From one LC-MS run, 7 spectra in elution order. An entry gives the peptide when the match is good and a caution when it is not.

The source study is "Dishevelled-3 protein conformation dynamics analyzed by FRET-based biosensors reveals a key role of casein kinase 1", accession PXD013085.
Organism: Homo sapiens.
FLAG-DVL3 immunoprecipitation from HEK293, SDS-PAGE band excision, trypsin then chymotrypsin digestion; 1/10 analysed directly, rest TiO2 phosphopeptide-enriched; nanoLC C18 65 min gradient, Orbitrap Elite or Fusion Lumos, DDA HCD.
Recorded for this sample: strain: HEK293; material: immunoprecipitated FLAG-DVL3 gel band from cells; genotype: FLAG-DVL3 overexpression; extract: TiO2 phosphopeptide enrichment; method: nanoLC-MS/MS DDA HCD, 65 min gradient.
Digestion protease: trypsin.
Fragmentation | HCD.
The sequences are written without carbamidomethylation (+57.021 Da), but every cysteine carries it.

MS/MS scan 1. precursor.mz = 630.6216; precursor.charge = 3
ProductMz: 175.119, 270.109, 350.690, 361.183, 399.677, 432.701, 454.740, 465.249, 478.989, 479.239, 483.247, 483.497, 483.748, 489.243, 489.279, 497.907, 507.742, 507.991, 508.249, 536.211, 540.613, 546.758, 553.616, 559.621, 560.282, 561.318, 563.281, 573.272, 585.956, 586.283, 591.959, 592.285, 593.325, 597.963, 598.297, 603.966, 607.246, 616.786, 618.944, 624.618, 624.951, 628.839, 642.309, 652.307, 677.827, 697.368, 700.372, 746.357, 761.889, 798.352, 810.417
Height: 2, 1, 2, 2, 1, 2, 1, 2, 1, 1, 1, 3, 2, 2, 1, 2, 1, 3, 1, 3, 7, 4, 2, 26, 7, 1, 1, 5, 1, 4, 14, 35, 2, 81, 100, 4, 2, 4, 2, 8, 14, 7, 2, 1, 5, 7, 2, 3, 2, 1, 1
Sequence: DGPEHATRLN(+0.98)GT(+79.97)AKGER 85%
Elemental formula: C73H121N26O31P; Intensity explained: 69%; Backbone bonds with an ion: 11 of 16; Source protein: Segment polarity protein dishevelled homolog DVL-3 (DVL3, Q92997); Species: Homo sapiens
Interpreted peaks: 175.119 [y1]; 270.109 [b3]; 350.690 [y7-H3PO4²⁺]; 361.183 [y3]; 399.677 [y7²⁺]; 432.701 [b8²⁺]; 489.243 [b9²⁺]; 489.279 [y4]; 536.211 [b5]; 546.758 [b10²⁺]; 573.272 [y15³⁺]; 593.325 [y11-H3PO4²⁺]; 597.963 [precursor-H3PO4³⁺]; 598.297 [precursor-H3PO4³⁺ isotope]; 607.246 [b6]; 616.786 [b12-H3PO4²⁺]; 624.618 [precursor-H2O³⁺]; 624.951 [precursor-NH3³⁺]; 628.839 [y12-H3PO4²⁺]; 642.309 [y11²⁺]; 652.307 [b13-H3PO4²⁺]; 677.827 [y12²⁺]; 697.368 [y13-H3PO4²⁺]; 700.372 [y7-H3PO4]; 746.357 [y13²⁺]; 761.889 [y14-H3PO4²⁺]; 798.352 [y7]; 810.417 [y15-H3PO4²⁺]

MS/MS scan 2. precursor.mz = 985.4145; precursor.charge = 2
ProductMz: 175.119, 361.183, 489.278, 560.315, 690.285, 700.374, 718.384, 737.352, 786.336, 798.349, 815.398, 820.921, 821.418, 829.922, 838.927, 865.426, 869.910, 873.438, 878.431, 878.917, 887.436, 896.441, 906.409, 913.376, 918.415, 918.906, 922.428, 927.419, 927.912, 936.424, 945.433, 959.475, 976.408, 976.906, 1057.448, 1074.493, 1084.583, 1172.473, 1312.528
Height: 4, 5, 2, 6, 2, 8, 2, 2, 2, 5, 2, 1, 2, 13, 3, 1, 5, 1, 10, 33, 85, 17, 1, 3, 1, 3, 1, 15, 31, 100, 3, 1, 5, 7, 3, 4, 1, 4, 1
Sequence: DGPEHAT(+79.97)RLN(+0.98)GT(+79.97)AKGER 90%
Elemental formula: C73H122N26O34P2; Intensity explained: 51%; Backbone bonds with an ion: 7 of 16; Source protein: Segment polarity protein dishevelled homolog DVL-3 (DVL3, Q92997); Species: Homo sapiens
Interpreted peaks: 175.119 [y1]; 361.183 [y3]; 489.278 [y4]; 560.315 [y5]; 690.285 [b7-H3PO4]; 700.374 [y7-H3PO4]; 737.352 [y13-H3PO4²⁺]; 786.336 [y13²⁺]; 798.349 [y7]; 815.398 [y8-H3PO4]; 878.917 [y16-H3PO4²⁺]; 913.376 [y8]; 936.424 [precursor-H3PO4²⁺]; 959.475 [b9-H3PO4]; 976.408 [precursor-H2O²⁺]; 976.906 [precursor-NH3²⁺]; 1057.448 [b9]; 1074.493 [b10-H3PO4]; 1084.583 [y10-H3PO4]; 1172.473 [b10]; 1312.528 [b12-H3PO4]

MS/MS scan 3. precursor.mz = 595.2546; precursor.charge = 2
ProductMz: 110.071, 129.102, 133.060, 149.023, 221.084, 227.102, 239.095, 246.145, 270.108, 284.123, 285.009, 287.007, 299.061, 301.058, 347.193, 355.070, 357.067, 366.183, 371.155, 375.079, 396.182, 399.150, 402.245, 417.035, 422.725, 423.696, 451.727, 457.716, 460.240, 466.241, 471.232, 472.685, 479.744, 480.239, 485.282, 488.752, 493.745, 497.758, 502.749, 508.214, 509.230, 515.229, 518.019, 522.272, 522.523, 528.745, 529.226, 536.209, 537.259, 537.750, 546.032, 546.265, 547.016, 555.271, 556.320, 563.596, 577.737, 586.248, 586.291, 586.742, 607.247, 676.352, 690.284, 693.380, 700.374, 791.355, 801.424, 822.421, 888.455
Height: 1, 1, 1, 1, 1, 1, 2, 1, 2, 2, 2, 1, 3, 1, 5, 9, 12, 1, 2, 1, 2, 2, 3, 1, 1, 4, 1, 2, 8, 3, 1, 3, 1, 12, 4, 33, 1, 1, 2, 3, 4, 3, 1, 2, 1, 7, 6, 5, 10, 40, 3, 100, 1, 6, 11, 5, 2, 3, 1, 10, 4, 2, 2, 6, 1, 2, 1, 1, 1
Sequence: DGPEHAT(+79.97)RLN 99%
Elemental formula: C45H73N16O20P; Intensity explained: 63%; Backbone bonds with an ion: 8 of 9; Source protein: Segment polarity protein dishevelled homolog DVL-3 (DVL3, Q92997); Species: Homo sapiens
Interpreted peaks: 110.071 [immonium H]; 133.060 [y1]; 227.102 [int PE]; 246.145 [y2]; 270.108 [b3]; 284.123 [int GPE]; 347.193 [y6-H3PO4²⁺]; 371.155 [a4]; 396.182 [y6²⁺]; 399.150 [b4]; 402.245 [y3]; 423.696 [b8-H3PO4²⁺]; 460.240 [y8-H3PO4²⁺]; 472.685 [b8²⁺]; 480.239 [b9-H3PO4²⁺]; 485.282 [y4-H3PO4]; 488.752 [y9-H3PO4²⁺]; 508.214 [a5]; 509.230 [y8²⁺]; 529.226 [b9²⁺]; 536.209 [b5]; 546.265 [precursor-H3PO4²⁺]; 556.320 [y5-H3PO4]; 586.248 [precursor-H2O²⁺]; 586.742 [precursor-NH3²⁺]; 607.247 [b6]; 690.284 [b7-H3PO4]; 693.380 [y6-H3PO4]; 791.355 [y6]; 822.421 [y7-H3PO4]

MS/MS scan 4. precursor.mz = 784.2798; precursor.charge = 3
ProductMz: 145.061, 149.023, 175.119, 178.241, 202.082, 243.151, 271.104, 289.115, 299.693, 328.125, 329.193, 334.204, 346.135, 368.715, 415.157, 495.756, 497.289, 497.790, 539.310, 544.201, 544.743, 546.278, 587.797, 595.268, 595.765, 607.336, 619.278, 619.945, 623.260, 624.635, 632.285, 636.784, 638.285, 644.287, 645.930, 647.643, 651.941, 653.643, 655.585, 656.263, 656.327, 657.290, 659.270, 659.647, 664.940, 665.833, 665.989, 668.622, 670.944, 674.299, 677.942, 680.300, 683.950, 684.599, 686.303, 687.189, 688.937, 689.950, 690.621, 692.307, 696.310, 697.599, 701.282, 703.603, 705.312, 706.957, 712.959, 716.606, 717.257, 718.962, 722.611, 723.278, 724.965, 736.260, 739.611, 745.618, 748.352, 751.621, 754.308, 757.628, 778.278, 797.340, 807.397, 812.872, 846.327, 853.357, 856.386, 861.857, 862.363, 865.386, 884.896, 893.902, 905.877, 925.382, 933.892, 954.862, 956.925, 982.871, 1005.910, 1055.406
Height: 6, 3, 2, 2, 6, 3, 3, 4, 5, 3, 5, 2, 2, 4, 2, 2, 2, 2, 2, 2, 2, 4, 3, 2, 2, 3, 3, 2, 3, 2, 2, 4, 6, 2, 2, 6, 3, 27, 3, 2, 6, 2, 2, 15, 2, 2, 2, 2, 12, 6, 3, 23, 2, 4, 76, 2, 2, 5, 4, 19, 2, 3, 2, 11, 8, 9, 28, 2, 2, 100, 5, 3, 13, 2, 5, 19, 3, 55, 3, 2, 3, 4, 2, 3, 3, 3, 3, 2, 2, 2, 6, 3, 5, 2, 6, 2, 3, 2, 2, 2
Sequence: SGGSGSES(+79.97)DHT(+79.97)TRS(+79.97)S(+79.97)LRGPR 65% or SGGSGS(+79.97)ESDHT(+79.97)TRS(+79.97)S(+79.97)LRGPR 10% or SGGSGSES(+79.97)DHT(+79.97)T(+79.97)RSS(+79.97)LRGPR 10%
Positional isomers that this scan does not fully resolve.
Source protein: Segment polarity protein dishevelled homolog DVL-3 (DVL3, Q92997); Species: Homo sapiens
Interpreted peaks (first sequence): 145.061 [b2]; 175.119 [y1]; 202.082 [b3]; 243.151 [y4²⁺]; 271.104 [b4-H2O]; 289.115 [b4]; 299.693 [y5²⁺]; 328.125 [b5-H2O]; 329.193 [y3]; 334.204 [y6-H3PO4²⁺]; 346.135 [b5]; 415.157 [b6-H2O]; 495.756 [y8-H3PO4²⁺]; 544.201 [b7-H2O]; 544.743 [y8²⁺]; 546.278 [y9-H3PO4²⁺]; 595.268 [y9²⁺]; 595.765 [y9²⁺ isotope]; 636.784 [y10-H3PO4²⁺]; 705.312 [y11-H3PO4²⁺]; 717.257 [y17³⁺]; 736.260 [y18³⁺]; 748.352 [y6-NH3]; 751.621 [precursor-H3PO4³⁺]; 754.308 [y11²⁺]; 778.278 [precursor-H2O³⁺]; 846.327 [y13-H3PO4²⁺]; 982.871 [y16-H3PO4²⁺]

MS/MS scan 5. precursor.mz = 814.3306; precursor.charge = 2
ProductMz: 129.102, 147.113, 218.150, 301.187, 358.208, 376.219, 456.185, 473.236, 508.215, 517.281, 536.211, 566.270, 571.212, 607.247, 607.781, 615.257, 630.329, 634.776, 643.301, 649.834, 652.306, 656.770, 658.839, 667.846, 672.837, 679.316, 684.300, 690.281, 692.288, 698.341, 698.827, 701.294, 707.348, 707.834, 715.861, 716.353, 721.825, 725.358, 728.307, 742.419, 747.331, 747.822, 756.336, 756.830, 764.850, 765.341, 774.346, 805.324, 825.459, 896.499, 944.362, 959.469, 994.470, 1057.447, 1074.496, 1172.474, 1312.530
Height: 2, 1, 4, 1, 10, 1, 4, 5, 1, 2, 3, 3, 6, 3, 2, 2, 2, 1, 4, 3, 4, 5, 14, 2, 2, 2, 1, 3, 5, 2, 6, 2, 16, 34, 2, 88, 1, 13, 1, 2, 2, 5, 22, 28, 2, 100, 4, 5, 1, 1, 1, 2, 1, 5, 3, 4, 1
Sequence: DGPEHAT(+79.97)RLN(+0.98)GT(+79.97)AK 90%
Elemental formula: C60H100N20O29P2; Intensity explained: 48%; Backbone bonds with an ion: 9 of 13; Source protein: Segment polarity protein dishevelled homolog DVL-3 (DVL3, Q92997); Species: Homo sapiens
Interpreted peaks: 129.102 [y1-H2O]; 147.113 [y1]; 218.150 [y2]; 301.187 [y3-H3PO4]; 358.208 [y4-H3PO4]; 456.185 [y4]; 473.236 [y5-H3PO4]; 508.215 [a5]; 536.211 [b5]; 571.212 [y5]; 607.247 [b6]; 615.257 [b11²⁺]; 656.770 [b12-H3PO4²⁺]; 679.316 [y12-H3PO4²⁺]; 684.300 [y6]; 690.281 [b7-H3PO4]; 692.288 [b13-H3PO4²⁺]; 707.834 [y13-H3PO4²⁺]; 728.307 [y12²⁺]; 742.419 [y7-H3PO4]; 765.341 [precursor-H3PO4²⁺]; 805.324 [precursor-H2O²⁺]; 944.362 [b8]; 959.469 [b9-H3PO4]; 994.470 [y9-H3PO4]; 1057.447 [b9]; 1074.496 [b10-H3PO4]; 1172.474 [b10]; 1312.530 [b12-H3PO4]

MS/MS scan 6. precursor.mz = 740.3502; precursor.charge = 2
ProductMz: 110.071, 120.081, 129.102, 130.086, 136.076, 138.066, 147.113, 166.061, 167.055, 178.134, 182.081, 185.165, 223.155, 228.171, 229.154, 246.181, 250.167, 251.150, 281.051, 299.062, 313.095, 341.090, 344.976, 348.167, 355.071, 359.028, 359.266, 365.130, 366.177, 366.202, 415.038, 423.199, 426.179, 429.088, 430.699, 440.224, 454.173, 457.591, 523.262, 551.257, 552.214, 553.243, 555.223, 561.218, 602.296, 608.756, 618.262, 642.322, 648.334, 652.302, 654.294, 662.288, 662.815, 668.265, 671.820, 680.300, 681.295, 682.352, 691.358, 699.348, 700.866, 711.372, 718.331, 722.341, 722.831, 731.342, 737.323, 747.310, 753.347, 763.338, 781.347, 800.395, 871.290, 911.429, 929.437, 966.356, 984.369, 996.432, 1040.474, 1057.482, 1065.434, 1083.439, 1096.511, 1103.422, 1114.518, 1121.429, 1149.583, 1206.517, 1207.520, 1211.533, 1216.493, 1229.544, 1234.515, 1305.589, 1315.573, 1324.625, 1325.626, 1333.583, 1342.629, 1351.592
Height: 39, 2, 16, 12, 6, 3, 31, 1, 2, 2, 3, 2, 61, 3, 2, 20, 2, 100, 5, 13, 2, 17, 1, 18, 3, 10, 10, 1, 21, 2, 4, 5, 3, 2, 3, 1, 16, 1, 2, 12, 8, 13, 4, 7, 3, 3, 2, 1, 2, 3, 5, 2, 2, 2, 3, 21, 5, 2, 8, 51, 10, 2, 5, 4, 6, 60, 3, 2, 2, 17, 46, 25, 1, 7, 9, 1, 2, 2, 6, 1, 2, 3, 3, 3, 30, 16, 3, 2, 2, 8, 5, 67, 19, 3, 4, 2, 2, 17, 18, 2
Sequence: HLDGQETPY(+79.97)LVK 99%
Elemental formula: C63H99N16O23P; Intensity explained: 87%; Backbone bonds with an ion: 11 of 11; Source protein: Segment polarity protein dishevelled homolog DVL-3 (DVL3, Q92997); Species: Homo sapiens
Interpreted peaks: 110.071 [immonium H]; 129.102 [y1-H2O]; 130.086 [y1-NH3]; 136.076 [immonium Y]; 147.113 [y1]; 223.155 [a2]; 228.171 [y2-H2O]; 229.154 [y2-NH3]; 246.181 [y2]; 251.150 [b2]; 313.095 [int PY(+79.97)-CO]; 341.090 [int PY(+79.97)]; 348.167 [b3-H2O]; 359.266 [y3]; 366.177 [b3]; 423.199 [b4]; 430.699 [b8-H2O²⁺]; 454.173 [int PY(+79.97)L]; 523.262 [a5]; 551.257 [b5]; 552.214 [b9-H2O²⁺]; 553.243 [int PY(+79.97)LV]; 555.223 [int TPY(+79.97)L]; 561.218 [b9²⁺]; 602.296 [y4]; 608.756 [b10-H2O²⁺]; 652.302 [a6]; 662.288 [b6-H2O]; 662.815 [y11-H2O²⁺]; 671.820 [y11²⁺]; 680.300 [b6]; 691.358 [precursor-H3PO4²⁺]; 699.348 [y5]; 731.342 [precursor-H2O²⁺]; 753.347 [a7]; 763.338 [b7-H2O]; 781.347 [b7]; 800.395 [y6]; 911.429 [y7-H2O]; 929.437 [y7]; 1040.474 [y8-NH3]; 1096.511 [y9-H2O]; 1103.422 [b9-H2O]; 1114.518 [y9]; 1121.429 [b9]; 1206.517 [a10]; 1207.520 [a10 isotope]; 1211.533 [y10-H2O]; 1216.493 [b10-H2O]; 1229.544 [y10]; 1234.515 [b10]; 1305.589 [a11]; 1315.573 [b11-H2O]; 1324.625 [y11-H2O]; 1325.626 [y11-H2O isotope]; 1333.583 [b11]; 1342.629 [y11]

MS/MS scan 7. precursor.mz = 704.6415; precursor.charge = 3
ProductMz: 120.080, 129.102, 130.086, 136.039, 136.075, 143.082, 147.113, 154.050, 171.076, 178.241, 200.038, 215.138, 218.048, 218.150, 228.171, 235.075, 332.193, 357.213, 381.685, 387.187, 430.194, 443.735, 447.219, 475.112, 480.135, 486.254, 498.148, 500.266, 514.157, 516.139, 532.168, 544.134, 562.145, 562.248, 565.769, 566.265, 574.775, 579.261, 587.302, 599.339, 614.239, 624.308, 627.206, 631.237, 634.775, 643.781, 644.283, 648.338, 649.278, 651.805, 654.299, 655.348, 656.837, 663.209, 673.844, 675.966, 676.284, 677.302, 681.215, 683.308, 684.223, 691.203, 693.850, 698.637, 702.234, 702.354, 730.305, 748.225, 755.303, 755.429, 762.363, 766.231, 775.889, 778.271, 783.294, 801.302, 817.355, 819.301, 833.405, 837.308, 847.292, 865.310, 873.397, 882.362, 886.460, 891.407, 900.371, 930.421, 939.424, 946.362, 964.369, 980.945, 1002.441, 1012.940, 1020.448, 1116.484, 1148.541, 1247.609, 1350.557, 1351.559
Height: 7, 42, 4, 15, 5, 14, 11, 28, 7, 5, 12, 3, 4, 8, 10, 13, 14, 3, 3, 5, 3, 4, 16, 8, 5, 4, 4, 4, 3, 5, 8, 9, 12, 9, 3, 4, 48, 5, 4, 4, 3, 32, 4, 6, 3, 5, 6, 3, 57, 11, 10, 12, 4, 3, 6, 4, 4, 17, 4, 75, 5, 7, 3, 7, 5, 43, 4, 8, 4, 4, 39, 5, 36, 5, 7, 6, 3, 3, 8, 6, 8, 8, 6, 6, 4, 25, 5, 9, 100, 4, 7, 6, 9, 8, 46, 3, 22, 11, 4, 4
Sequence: SM(+15.99)D(-18.01)DDFGVVKEEISDDNAK 40% or SM(+15.99)DD(-18.01)DFGVVKEEISDDNAK 40%
Positional isomers that this scan does not fully resolve.
Source protein: Segment polarity protein dishevelled homolog DVL-3 (DVL3, Q92997); Species: Homo sapiens
Interpreted peaks (first sequence): 120.080 [immonium F]; 129.102 [y1-H2O]; 130.086 [y1-NH3]; 147.113 [y1]; 171.076 [b2-CH4SO]; 218.150 [y2]; 228.171 [int VK]; 235.075 [b2]; 332.193 [y3]; 357.213 [int VKE]; 381.685 [y7²⁺]; 387.187 [int KEE]; 430.194 [y4-NH3]; 447.219 [y4]; 475.112 [int M(+15.99)D(-18.01)DD]; 486.254 [int VKEE]; 498.148 [b5-CH4SO]; 544.134 [b5-H2O]; 562.145 [b5]; 562.248 [y5]; 565.769 [y10-H2O²⁺]; 566.265 [y10-NH3²⁺]; 574.775 [y10²⁺]; 624.308 [y11²⁺]; 649.278 [y6]; 673.844 [y12²⁺]; 683.308 [precursor-CH4SO³⁺]; 691.203 [b6-H2O]; 698.637 [precursor-H2O³⁺]; 702.234 [b7-CH4SO]; 702.354 [y13²⁺]; 748.225 [b7-H2O]; 762.363 [y7]; 766.231 [b7]; 775.889 [y14²⁺]; 801.302 [b8-CH4SO]; 833.405 [y15²⁺]; 837.308 [a8]; 847.292 [b8-H2O]; 865.310 [b8]; 873.397 [y8-H2O]; 891.407 [y8]; 900.371 [b9-CH4SO]; 930.421 [y17-H2O²⁺]; 939.424 [y17²⁺]; 946.362 [b9-H2O]; 964.369 [b9]; 980.945 [y18-CH4SO²⁺]; 1002.441 [y9-H2O]; 1012.940 [y18²⁺]; 1020.448 [y9]; 1148.541 [y10]; 1247.609 [y11]; 1350.557 [b12]; 1351.559 [b12 isotope]